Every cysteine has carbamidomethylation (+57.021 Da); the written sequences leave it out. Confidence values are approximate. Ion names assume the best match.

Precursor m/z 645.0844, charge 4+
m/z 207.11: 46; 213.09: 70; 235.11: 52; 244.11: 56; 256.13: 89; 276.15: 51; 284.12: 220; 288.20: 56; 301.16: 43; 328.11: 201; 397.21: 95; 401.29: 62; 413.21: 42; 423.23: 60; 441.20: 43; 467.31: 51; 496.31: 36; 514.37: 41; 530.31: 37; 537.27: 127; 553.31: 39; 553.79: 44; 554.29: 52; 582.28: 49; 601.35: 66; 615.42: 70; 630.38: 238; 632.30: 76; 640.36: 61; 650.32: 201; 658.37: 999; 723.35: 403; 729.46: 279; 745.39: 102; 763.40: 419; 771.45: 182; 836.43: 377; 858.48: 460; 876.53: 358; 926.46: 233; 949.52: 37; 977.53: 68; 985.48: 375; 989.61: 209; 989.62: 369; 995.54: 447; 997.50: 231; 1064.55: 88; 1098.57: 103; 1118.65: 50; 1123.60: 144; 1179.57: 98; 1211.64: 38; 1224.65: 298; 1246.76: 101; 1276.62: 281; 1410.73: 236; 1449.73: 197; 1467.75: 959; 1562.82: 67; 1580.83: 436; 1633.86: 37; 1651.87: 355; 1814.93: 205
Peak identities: 288.20 [y2 +IR], 530.31 [y4 +QN], 601.35 [y5 +A], 658.37 [y6 +G], 771.45 [y7 +I], 858.48 [y8 +S], 995.54 [y9 +H], 1123.60 [y10 +Q], 1224.65 [y11 +T], 1410.73 [y12 +W], 1467.75 [y13 +G], 1580.83 [y14 +L], 1651.87 [y15 +A], 1814.93 [y16 +Y], 650.32 [b6], 763.40 [b7 +L], 926.46 [b8 +Y], 997.50 [b9 +A], 977.53 [y9-H2O], 553.79 [y10-NH3^2], 1449.73 [y13-H2O], 1562.82 [y14-H2O], 1633.86 [y15-H2O], 632.30 [b6-H2O], 745.39 [b7-H2O], 207.11 [int SF-CO], 235.11 [int SF], 244.11 [int GW]
Sequences that fit: {"DKTASFLYALGWTQHSIGAQNIR": "almost certain, 99%"}
Modified residues: none
Theoretical neutral mass: 2576.3136 Da
Precursor error: -2.0 ppm
Share of listed intensity explained: 58%
Cleavages seen: 15 of 22
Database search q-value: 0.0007
Neutral mass: 2576.308 Da

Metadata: The sample derives from Enterobacter cloacae. Experimental condition: strain: ATCC 23355; material: cell lysate; extract: streptavidin enrichment of click-labelled proteins. For digestion, trypsin was used. Measurements were performed with Q Exactive Plus as the instrument. Fragment peaks have been charge-reduced to 1+ wherever their charge could be determined.